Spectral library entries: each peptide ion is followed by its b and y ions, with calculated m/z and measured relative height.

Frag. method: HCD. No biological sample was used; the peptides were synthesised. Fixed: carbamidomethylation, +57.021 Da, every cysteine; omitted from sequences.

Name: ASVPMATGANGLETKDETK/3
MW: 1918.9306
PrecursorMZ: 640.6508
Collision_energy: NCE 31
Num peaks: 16
147.113 36 y1
159.076 37 b2
248.160 22 y2
258.145 23 b3
361.190 8 y6++
492.230 12 y4
620.325 12 y5
631.815 30 y12++
682.339 22 y13++
717.857 57 y14++
721.373 17 y6
783.377 29 y15++
786.381 13 b9
831.904 100 y16++
850.415 11 y7
1020.521 17 y9

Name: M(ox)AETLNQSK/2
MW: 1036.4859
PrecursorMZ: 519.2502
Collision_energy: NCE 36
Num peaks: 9
147.113 17 y1
219.080 70 b2
234.145 36 y2
348.122 29 b3
476.246 100 y4
589.330 35 y5
690.378 63 y6
819.421 79 y7
890.458 22 y8

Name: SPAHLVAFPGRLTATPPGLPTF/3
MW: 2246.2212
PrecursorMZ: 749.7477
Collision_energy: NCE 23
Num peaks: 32
166.086 3 y1
185.092 1 b2
256.129 1 b3
267.134 8 y2
364.187 100 y3
393.188 3 b4
477.271 2 y4
506.272 8 b5
567.314 1 b11++
605.341 9 b6
623.856 1 b12++
631.345 2 y6
664.372 1 y13++
674.380 2 b13++
676.378 7 b7
709.899 5 b14++
712.898 1 y14++
728.398 15 y7
760.423 29 b15++
808.949 3 b16++
823.446 8 b8
829.445 1 y8
857.475 1 b17++
885.986 25 b18++
928.027 1 y18++
942.528 95 b19++
1001.530 1 y10
1041.578 2 b21++
1133.621 1 b11
1347.753 1 b13
1418.790 1 b14
1519.838 10 b15

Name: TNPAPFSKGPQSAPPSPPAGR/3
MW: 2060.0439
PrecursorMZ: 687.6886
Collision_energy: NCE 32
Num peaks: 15
175.119 24 y1
216.098 52 b2
313.151 14 b3
341.188 18 y7++
384.188 14 b4
389.714 100 y8++
497.283 23 y5
681.368 36 y7
717.378 17 y15++
778.421 71 y8
790.913 13 y16++
839.439 90 y17++
900.457 31 b9
923.484 39 y19++
1218.623 21 y13

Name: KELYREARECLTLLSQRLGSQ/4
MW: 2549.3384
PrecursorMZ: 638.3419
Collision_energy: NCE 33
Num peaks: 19
147.076 100 y1
234.108 9 y2
258.145 2 b2
517.265 15 b12+++
554.959 7 b13+++
560.315 9 y5
688.372 15 y12++
688.374 15 y6
716.385 14 b17+++
765.074 12 y19+++
773.086 7 b19+++
775.393 70 b12++
775.406 70 y7
802.097 14 b20+++
808.088 28 y20+++
831.935 33 b13++
866.462 4 y15++
888.477 24 b14++
888.490 24 y8

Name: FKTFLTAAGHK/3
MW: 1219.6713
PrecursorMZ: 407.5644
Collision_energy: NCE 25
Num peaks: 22
147.113 16 y1
206.619 11 y4++
242.137 25 y5++
276.171 16 b2
284.172 9 y2
292.661 38 y6++
319.189 6 b5++
341.193 29 y3
349.203 5 y7++
369.713 15 b6++
377.218 4 b3
412.230 81 y4
422.737 3 y8++
473.261 25 y9++
483.267 100 y5
524.287 24 b4
537.309 22 y10++
584.315 74 y6
637.371 23 b5
697.399 13 y7
738.419 12 b6
809.456 4 b7

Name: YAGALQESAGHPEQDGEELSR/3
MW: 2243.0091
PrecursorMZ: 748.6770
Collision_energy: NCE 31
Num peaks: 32
175.119 10 y1
235.108 60 b2
262.151 7 y2
292.129 77 b3
363.166 35 b4
375.235 9 y3
467.217 2 y8++
476.250 10 b5
504.278 9 y4
580.265 21 y10++
604.309 3 b6
648.794 15 y11++
677.305 11 y12++
690.342 36 y6
712.824 12 y13++
733.352 2 b7
756.340 43 y14++
805.369 9 y7
820.861 50 y15++
884.890 40 y16++
933.427 13 y8
941.432 51 y17++
976.951 10 y18++
1005.462 65 y19++
1040.980 19 y20++
1062.470 7 y9
1159.523 100 y10
1296.582 6 y11
1353.603 10 y12
1424.640 3 y13
1511.672 6 y14
1640.715 2 y15